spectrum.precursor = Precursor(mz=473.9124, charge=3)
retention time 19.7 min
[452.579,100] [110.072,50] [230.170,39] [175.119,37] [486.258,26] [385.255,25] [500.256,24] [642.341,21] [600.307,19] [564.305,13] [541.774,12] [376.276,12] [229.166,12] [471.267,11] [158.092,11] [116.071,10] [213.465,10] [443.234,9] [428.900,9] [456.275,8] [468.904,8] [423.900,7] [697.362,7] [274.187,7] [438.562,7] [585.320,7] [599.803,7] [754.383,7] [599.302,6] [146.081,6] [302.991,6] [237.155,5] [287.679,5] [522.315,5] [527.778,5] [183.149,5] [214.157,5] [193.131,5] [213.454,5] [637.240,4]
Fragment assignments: y1-NH3 158.092, y1 175.119, tag ion 230.170, b2++ 237.155, y2 274.187, b6++ 443.234, precursor-CH4SO+++ 452.579, b2-NH3 456.275, y4-CH4SO 471.267, b7++ 500.256, b3-NH3 585.320, y5-CH4SO 600.307, b4-NH3 642.341, y6-CH4SO 697.362, y7-CH4SO 754.383
Peptide matches:
1) [TMT6plex]-SREGPENM[Oxidation]VR | secure, 99%
Modified residues: a TMT 6/10/11-plex tag on the N-terminus and oxidation on M8; Elemental formula: C54[13C]4H99N18[15N]O20S; Theoretical neutral mass: 1418.7139 Da; Precursor error: +1.0 ppm; Share of listed intensity explained: 54%; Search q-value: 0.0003; Protein: ASPSCR1 tether for SLC2A4, UBX domain containing (ASPSCR1, A0A3Q2GTS7); Residues: 84-93; Species: Equus caballus; Observed mass: 1418.715 Da; Stretches of unproven order: S1-R2, E3-E6

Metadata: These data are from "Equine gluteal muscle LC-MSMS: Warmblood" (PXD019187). The sample analysed here came from Equus caballus. Protease for the digest: trypsin. Tandem mass spectra were obtained on Q Exactive HF.